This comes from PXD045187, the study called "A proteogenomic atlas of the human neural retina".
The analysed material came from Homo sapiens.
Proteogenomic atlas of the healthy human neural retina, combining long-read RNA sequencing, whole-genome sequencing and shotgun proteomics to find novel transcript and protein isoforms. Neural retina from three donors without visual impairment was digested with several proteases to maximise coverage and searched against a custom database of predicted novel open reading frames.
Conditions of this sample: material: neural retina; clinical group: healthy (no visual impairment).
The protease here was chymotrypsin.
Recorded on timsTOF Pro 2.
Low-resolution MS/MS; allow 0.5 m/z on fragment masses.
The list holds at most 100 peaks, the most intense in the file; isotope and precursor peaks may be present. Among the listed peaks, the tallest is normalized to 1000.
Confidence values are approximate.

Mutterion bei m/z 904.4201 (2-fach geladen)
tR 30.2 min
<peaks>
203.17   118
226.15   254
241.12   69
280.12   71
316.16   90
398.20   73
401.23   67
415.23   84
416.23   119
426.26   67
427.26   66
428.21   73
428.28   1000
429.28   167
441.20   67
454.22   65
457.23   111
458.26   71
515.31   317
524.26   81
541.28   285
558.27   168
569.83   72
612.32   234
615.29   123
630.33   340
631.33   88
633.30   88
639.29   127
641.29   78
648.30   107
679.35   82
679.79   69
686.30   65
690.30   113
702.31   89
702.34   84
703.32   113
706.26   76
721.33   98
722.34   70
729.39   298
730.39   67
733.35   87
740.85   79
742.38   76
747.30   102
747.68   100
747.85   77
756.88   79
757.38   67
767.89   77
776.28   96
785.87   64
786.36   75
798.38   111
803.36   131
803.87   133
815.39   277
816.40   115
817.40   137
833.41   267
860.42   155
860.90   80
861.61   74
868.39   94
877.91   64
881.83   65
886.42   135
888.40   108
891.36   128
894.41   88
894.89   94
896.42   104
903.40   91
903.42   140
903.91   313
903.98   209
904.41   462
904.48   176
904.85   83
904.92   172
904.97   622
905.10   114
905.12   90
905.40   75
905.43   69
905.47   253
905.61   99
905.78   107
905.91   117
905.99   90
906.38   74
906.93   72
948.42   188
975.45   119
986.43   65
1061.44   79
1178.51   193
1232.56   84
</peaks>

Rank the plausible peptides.
  SNVSSTGSIDMVDSPQLA [almost certain]

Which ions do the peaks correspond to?
428.28 -> y4, 630.33 -> y6, 515.31 -> y5, 729.39 -> y7, 815.39 -> b9-H2O, 833.41 -> b9, 612.32 -> y6-H2O, 1178.51 -> b12, 948.42 -> b10, 558.27 -> b6-H2O, 429.28 -> y4+i, 860.42 -> y8, 615.29 -> b7-H2O, 975.45 -> y9, 203.17 -> y2, 703.32 -> b8-NH3, 457.23 -> b5-H2O, 702.31 -> b8-H2O, 631.33 -> y6+i, 633.30 -> b7, 1232.56 -> y12, 1061.44 -> b11-H2O, 730.39 -> y7+i

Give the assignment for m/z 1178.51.
Ion b12 is the peak at m/z 1178.51: the first 12 residues (SNVSSTGSIDMV), charge 1+.

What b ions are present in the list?
b7, b9, b10 and b12.

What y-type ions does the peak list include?
y2, y4, y5, y6, y7, y8, y9 and y12.